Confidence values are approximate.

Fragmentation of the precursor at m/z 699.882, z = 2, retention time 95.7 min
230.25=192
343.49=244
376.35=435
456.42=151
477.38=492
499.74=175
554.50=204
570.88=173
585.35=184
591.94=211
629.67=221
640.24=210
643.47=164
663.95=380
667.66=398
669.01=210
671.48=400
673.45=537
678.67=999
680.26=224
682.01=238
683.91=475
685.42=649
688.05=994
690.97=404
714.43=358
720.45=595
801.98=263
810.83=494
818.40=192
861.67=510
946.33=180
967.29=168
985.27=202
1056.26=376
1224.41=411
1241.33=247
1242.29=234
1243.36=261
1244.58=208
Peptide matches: {"(tmt)-LAGTVFQYDR": 0.99}
Mods: a TMT 6/10/11-plex tag on the N-terminus; Monoisotopic mass: 1397.7506 Da; Matched intensity: 17%; Cleavages seen: 6 of 9; Precursor neutral mass: 1397.749 Da; Order not shown by the fragments: G3-V5, Y8-D9
Ion assignments:
230.25=192 [none]
343.49=244 [none]
376.35=435 [none]
456.42=151 [none]
477.38=492 [none]
499.74=175 [none]
554.50=204 [none]
570.88=173 [none]
585.35=184 [none]
591.94=211 [none]
629.67=221 [none]
640.24=210 [none]
643.47=164 [none]
663.95=380 [none]
667.66=398 [none]
669.01=210 [none]
671.48=400 [b5]
673.45=537 [none]
678.67=999 [none]
680.26=224 [none]
682.01=238 [none]
683.91=475 [none]
685.42=649 [none]
688.05=994 [none]
690.97=404 [precursor-H2O^2+]
714.43=358 [none]
720.45=595 [none]
801.98=263 [none]
810.83=494 [none]
818.40=192 [b6]
861.67=510 [none]
946.33=180 [b7]
967.29=168 [y8-H2O]
985.27=202 [y8]
1056.26=376 [y9]
1224.41=411 [b9]
1241.33=247 [none]
1242.29=234 [none]
1243.36=261 [none]
1244.58=208 [none]

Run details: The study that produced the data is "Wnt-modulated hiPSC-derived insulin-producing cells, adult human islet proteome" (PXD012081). Organism: Homo sapiens. The sample: run type: fraction series; material: hiPSC-derived pancreatic endocrine cells and adult pancreatic islets (mixed in TMT pool); extract: basic pH reversed-phase peptide fraction. Cleaved with trypsin. Fragmentation by CID; spectra measured on Orbitrap Fusion. Low-resolution MS/MS; allow 0.5 m/z on fragment masses.